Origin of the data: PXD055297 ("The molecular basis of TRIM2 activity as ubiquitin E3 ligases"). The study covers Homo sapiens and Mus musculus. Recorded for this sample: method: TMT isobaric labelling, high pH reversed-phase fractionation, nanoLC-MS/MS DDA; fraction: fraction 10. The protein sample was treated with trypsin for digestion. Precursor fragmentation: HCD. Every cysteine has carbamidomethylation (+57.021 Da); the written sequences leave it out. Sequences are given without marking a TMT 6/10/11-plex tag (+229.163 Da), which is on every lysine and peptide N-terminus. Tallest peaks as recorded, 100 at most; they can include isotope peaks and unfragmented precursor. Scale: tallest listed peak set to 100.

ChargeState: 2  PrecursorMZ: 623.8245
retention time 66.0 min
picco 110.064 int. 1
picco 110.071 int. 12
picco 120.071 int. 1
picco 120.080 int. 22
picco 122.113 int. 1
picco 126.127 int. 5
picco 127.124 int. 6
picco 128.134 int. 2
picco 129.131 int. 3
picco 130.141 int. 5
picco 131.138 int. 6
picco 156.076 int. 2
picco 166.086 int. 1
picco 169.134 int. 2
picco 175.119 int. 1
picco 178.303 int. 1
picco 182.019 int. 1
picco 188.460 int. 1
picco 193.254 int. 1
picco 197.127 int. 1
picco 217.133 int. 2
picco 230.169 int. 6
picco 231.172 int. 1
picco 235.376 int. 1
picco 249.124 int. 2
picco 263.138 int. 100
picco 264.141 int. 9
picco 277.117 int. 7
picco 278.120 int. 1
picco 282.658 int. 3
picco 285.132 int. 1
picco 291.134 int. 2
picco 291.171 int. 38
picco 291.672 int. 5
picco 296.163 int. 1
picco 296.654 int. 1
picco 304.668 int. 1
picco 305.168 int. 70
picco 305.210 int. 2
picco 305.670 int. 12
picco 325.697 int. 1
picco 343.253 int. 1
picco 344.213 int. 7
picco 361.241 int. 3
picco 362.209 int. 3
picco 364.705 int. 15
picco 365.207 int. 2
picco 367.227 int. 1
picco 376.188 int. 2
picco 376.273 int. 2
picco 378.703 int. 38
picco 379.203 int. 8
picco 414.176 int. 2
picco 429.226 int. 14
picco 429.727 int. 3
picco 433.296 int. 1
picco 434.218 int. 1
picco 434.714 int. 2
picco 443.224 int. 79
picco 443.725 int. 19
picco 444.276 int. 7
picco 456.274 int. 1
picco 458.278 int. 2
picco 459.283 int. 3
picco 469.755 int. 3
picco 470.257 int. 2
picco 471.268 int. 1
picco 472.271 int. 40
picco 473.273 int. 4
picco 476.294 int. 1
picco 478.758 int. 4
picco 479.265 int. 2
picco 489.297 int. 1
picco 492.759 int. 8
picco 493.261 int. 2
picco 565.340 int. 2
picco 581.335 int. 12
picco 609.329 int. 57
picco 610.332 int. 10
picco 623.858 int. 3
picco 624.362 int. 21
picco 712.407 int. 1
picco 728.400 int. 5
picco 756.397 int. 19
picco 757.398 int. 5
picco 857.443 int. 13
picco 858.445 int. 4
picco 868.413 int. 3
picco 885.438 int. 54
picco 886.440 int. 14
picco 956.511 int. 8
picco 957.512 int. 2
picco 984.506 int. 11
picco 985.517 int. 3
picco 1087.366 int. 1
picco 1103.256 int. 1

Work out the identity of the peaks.
166.086 y1
263.138 y2
362.209 y3
344.213 b1
472.271 b2
609.329 b3
756.397 b4
378.703 b4^2
885.438 b5
443.224 b5^2
984.506 b6
492.759 b6^2
868.413 b5-NH3
434.218 b5-H2O^2
434.714 b5-NH3^2
444.276 a2
581.335 a3
728.400 a4
857.443 a5
956.511 a6
169.134 internal-VP-CO
197.127 internal-VP
249.124 internal-FE-CO
277.117 internal-FE
285.132 internal-HF
376.188 internal-FEV
414.176 internal-HFE
110.071 imm. H
120.080 imm. F
230.169 cleaved tag
126.127 reporter ion
127.124 reporter ion
128.134 reporter ion
129.131 reporter ion
130.141 reporter ion
131.138 reporter ion
231.172 cleaved tag iso1
264.141 y2 iso1
278.120 internal-FE iso1
379.203 b4^2 iso1
443.725 b5^2 iso1
473.273 b2 iso1
493.261 b6^2 iso1
610.332 b3 iso1
757.398 b4 iso1
858.445 a5 iso1
886.440 b5 iso1
957.512 a6 iso1
985.517 b6 iso1

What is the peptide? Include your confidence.
NQHFEVPF 0.99